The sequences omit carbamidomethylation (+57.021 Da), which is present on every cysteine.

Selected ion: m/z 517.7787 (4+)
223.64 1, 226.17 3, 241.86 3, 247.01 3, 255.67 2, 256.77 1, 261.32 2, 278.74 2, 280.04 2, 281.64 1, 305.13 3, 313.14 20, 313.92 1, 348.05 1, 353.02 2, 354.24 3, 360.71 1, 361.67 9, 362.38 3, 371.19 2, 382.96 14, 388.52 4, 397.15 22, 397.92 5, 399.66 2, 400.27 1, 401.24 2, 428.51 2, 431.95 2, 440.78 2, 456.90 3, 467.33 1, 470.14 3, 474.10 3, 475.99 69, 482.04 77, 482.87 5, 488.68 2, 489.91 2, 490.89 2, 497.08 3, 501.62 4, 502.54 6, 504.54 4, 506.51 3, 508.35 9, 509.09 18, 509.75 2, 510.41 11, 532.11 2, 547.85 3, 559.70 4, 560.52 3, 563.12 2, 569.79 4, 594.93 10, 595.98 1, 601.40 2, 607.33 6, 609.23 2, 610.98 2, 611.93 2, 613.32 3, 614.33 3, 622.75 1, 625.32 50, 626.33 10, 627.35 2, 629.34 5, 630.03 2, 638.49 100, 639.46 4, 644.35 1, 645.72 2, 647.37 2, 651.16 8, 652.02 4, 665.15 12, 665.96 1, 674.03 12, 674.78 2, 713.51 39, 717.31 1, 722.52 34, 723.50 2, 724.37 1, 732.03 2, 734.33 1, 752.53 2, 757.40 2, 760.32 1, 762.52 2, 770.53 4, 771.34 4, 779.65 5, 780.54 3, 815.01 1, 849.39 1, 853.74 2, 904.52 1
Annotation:
y10²⁺	594.93
y11²⁺ +S	638.49
y12²⁺ +A	674.03
y13³⁺ +P	482.04
b2 +KP	226.17
b3 +Q	354.24
b5 +GV	510.41
b6 +D	625.32
b7²⁺ +P	361.67
b13³⁺	475.99
b14²⁺ +D	770.53
y12-H2O²⁺	665.15
b6²⁺ or y3-H2O	313.14
y10³⁺ or b8²⁺	397.15
b7 or y13²⁺	722.52
b6 isotope	626.33
Sequences that fit: {"KPQGVDPASFHFLDTPIAK": "99%"}
Modified residues: none | Chemical formula: C96H146N24O27 | Precursor mass error: +3.3 ppm | Bonds covered: 9 of 18 | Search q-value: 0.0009 | Source protein: Protein naked cuticle homolog 1 (NKD1, Q969G9) | Position in protein: 309-327 | Organism: Homo sapiens | Order taken from the database: K1-P2, G4-V5, F10-L13, T15-K19

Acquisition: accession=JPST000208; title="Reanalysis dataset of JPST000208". Sample from Homo sapiens. Sample conditions: material: cultured cells; health: colorectal cancer; mixed cell lines: SW480 (non-metastatic) and SW620 (metastatic). Protein digestion was performed with trypsin. Which instrument? LTQ Orbitrap Velos. Expect fragment mass errors of up to 0.5 m/z.